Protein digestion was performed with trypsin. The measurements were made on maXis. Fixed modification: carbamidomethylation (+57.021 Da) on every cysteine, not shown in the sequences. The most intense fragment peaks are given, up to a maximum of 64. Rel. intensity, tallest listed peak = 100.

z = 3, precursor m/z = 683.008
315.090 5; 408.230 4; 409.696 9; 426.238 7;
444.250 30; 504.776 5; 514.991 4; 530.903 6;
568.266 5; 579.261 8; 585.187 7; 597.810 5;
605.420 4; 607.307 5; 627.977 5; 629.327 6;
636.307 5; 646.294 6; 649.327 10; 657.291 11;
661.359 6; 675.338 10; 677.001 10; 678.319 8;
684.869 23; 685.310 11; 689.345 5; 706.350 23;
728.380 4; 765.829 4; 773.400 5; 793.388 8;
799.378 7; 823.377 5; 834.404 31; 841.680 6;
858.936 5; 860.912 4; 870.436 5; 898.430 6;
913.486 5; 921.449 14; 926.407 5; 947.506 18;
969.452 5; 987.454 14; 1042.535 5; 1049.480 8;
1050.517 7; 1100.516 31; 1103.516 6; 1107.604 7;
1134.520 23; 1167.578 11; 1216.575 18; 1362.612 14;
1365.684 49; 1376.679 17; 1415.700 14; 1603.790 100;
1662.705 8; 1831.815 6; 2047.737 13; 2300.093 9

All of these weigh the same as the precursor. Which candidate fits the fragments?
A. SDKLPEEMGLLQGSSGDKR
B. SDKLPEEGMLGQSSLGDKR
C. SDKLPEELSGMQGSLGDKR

Best fit: A
The b and y ions that match come to 12 for A, 8 for B and 5 for C.

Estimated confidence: confident, 99%
Peaks accounted for: 649.327 [y6], 706.350 [y7], 834.404 [y8], 947.506 [y9], 689.345 [y13++], 1603.790 [y15], 858.936 [y16++], 444.250 [b4], 799.378 [b7], 987.454 [b9], 1100.516 [b10], 607.307 [b11++], 793.388 [y15-H2O++], 426.238 [b4-H2O], 969.452 [b9-H2O], 677.001 [precursor-H2O+++], 657.291 [int. PEEMGL]